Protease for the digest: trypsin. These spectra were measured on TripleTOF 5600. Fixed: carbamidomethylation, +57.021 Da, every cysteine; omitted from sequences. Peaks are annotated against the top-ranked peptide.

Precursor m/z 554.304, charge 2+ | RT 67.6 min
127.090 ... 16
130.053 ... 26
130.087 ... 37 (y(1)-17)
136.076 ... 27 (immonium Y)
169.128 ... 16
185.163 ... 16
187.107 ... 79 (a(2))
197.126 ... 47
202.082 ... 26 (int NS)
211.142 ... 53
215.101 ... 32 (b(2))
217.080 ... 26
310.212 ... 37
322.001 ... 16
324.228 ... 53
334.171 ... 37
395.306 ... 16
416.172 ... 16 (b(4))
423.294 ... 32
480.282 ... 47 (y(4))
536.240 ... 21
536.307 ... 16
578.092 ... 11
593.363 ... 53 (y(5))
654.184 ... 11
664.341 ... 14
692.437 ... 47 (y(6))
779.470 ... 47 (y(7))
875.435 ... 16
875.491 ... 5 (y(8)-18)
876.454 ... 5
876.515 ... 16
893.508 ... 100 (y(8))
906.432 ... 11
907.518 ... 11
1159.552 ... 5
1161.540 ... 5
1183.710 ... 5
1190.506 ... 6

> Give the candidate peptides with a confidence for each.
DVNSVIGYLK [very high]